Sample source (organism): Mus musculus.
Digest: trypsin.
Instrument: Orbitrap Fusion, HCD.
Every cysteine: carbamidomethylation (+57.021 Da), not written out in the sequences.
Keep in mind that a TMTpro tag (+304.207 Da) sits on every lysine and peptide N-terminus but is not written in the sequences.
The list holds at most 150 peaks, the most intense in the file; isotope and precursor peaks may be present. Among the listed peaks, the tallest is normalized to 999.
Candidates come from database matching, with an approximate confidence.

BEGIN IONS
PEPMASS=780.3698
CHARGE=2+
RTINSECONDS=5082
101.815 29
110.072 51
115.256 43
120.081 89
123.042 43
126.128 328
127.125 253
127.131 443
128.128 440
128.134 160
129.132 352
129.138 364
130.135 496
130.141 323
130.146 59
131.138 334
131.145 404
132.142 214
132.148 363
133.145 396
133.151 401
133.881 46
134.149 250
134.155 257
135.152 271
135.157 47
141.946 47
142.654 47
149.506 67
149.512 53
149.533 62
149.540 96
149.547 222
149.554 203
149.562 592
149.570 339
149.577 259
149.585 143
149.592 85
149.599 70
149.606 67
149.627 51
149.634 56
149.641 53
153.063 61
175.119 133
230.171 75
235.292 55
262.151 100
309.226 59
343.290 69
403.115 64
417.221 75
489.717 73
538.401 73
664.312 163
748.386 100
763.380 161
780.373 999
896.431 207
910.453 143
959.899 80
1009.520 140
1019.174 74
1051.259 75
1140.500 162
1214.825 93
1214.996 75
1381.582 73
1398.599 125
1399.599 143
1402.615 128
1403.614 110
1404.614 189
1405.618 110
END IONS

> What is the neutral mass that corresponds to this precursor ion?
The calculation (m/z − 1.00728) × 2 returns 1558.725 Da.

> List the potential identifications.
DEDVFVCESR (99%)

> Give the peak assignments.
175.12	y1
262.15	y2
896.43	y7
1140.50	y9
664.31	b3
763.38	b4
910.45	b5
1009.52	b6
780.37	precursor 2+
120.08	imm. F
126.13	tag reporter
127.13	tag reporter
127.13	tag reporter
128.13	tag reporter
128.13	tag reporter
129.13	tag reporter
129.14	tag reporter
130.14	tag reporter
130.14	tag reporter
130.15	tag reporter
131.14	tag reporter
131.15	tag reporter
132.14	tag reporter
132.15	tag reporter
133.15	tag reporter
133.15	tag reporter
134.15	tag reporter
134.16	tag reporter
135.15	tag reporter
135.16	tag reporter

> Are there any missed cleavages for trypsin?
The peptide contains none.

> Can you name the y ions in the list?
y1, y2, y7 and y9.

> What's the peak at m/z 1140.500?
What appears at m/z 1140.500 is y9, namely the last 9 residues (EDVFVCESR), charge 1+.